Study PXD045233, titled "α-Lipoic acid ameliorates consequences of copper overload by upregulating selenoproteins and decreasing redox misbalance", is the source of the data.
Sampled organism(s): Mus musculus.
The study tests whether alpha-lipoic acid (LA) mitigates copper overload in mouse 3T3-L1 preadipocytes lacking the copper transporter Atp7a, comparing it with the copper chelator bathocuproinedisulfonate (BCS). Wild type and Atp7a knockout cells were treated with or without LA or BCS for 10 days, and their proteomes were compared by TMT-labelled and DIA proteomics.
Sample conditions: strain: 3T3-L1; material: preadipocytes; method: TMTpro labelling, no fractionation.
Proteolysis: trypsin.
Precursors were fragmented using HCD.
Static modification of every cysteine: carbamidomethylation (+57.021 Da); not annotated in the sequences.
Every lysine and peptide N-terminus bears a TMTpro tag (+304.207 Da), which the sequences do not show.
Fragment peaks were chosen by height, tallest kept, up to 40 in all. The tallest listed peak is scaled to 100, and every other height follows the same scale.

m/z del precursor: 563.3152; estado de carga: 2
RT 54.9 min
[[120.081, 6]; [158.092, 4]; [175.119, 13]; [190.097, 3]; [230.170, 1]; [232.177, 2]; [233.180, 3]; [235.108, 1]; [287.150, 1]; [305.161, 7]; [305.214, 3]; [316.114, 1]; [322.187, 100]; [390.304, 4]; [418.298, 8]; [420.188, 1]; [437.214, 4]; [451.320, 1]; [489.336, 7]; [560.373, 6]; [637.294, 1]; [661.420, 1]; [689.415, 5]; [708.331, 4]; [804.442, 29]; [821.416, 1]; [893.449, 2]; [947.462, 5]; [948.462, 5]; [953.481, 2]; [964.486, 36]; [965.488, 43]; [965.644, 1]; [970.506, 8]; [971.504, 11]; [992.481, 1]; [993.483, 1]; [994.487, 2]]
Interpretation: LAAEDFR
Assignment confidence: 99%
Other contenders: none close
Mods: only the fixed ones | Formula: C44[13C]7H81N11[15N]2O15 | Intensity explained: 61% | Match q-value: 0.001 | Order taken from the database: none
Peak identities: 322.187 y2, 804.442 b5, 175.119 y1, 418.298 b1, 489.336 b2, 305.161 y2-17, 120.081 imm. F, 560.373 b3, 689.415 b4, 390.304 a1, 437.214 y3, 158.092 y1-17, 708.331 y6, 305.214 tag ion, 637.294 y5, 420.188 y3-17, 661.420 a4, 316.114 internal-AED